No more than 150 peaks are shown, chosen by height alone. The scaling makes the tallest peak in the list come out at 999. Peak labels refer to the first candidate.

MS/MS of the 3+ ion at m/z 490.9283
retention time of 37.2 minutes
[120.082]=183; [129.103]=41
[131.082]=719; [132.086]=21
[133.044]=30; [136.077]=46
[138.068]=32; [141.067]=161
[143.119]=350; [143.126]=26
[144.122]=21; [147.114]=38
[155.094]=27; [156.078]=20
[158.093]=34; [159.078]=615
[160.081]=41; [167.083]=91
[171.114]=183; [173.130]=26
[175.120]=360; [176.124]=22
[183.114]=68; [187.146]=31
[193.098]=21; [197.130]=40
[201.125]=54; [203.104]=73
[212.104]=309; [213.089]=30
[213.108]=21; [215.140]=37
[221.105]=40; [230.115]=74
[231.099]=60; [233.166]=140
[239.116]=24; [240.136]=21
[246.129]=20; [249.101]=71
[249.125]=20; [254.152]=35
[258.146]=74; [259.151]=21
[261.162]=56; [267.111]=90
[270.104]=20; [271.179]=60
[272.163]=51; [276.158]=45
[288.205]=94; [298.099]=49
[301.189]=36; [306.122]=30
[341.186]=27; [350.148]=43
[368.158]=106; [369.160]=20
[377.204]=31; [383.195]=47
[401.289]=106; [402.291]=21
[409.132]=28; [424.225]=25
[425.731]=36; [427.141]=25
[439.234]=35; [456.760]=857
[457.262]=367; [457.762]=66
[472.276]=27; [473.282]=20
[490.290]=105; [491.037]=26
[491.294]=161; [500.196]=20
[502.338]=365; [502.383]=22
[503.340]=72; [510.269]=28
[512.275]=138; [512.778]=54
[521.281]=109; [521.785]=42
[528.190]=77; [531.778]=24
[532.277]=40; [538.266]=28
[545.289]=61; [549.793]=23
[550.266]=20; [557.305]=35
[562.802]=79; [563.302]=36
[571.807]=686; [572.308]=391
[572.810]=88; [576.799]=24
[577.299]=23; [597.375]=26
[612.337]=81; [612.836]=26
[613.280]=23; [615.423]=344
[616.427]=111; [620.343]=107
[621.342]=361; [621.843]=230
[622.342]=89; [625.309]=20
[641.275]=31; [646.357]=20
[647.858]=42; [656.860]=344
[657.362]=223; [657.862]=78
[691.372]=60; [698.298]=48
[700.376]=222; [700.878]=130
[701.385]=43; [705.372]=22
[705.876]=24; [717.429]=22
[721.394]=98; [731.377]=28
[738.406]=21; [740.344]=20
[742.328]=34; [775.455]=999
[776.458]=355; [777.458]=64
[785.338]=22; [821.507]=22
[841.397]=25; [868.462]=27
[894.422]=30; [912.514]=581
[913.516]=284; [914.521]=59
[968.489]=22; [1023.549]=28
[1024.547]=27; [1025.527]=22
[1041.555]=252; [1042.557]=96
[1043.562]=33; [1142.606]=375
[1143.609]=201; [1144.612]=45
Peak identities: 175.12 y1; 288.21 y2; 401.29 y3; 502.34 y4; 615.42 y5; 775.46 y6; 912.51 y7; 456.76 y7++; 1041.56 y8; 521.28 y8++; 1142.61 y9; 571.81 y9++; 621.34 y10++; 656.86 y11++; 700.38 y12++; 159.08 b2; 230.12 b3; 158.09 y1-NH3; 271.18 y2-NH3; 1023.55 y8-H2O; 512.28 y8-H2O++; 562.80 y9-H2O++; 612.34 y10-H2O++; 647.86 y11-H2O++; 691.37 y12-H2O++; 141.07 b2-H2O; 212.10 b3-H2O; 131.08 a2; 143.12 internal-AV-CO; 171.11 internal-AV; 173.13 internal-VT-CO; 183.11 internal-VT-H2O; 187.15 internal-IT-CO; 197.13 internal-IT-H2O; 201.13 internal-VT; 203.10 internal-TE-CO; 213.09 internal-TE-H2O; 215.14 internal-IT; 231.10 internal-TE; 239.12 internal-EH-CO; 240.14 internal-SAV-H2O; 249.10 internal-EH-H2O; 254.15 internal-AVT-H2O; 258.15 internal-SAV; 267.11 internal-EH; 270.10 internal-HC(+57.02)-CO; 272.16 internal-AVT; 298.10 internal-HC(+57.02); 350.15 internal-TEH-H2O; 368.16 internal-TEH; 409.13 internal-EHC(+57.02)-H2O; 427.14 internal-EHC(+57.02); 528.19 internal-TEHC(+57.02); 133.04 immonium C(cam); 132.09 a2 M+1; 144.12 internal-AV-CO M+1; 160.08 b2 M+1; 176.12 y1 M+1; 213.11 b3-H2O M+1; 259.15 internal-SAV M+1; 369.16 internal-TEH M+1; 402.29 y3 M+1; 457.26 y7++ M+1; 457.76 y7++ M+2; 503.34 y4 M+1; 512.78 y8-H2O++ M+1; 521.79 y8++ M+1; 563.30 y9-H2O++ M+1; 572.31 y9++ M+1; 572.81 y9++ M+2; 612.84 y10-H2O++ M+1; 616.43 y5 M+1; 621.84 y10++ M+1; 622.34 y10++ M+2; 657.36 y11++ M+1; 657.86 y11++ M+2; 700.88 y12++ M+1; 701.39 y12++ M+2; 776.46 y6 M+1; 777.46 y6 M+2; 913.52 y7 M+1; 914.52 y7 M+2; 1024.55 y8-H2O M+1; 1042.56 y8 M+1; 1043.56 y8 M+2; 1143.61 y9 M+1; 1144.61 y9 M+2
Match: ASAVTEHC(+57.02)ITLLR
Estimated confidence: 99%
Specificity: one end was not made by the enzyme

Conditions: The protease used was trypsin. How were the spectra acquired? On Orbitrap Exploris 480, using HCD.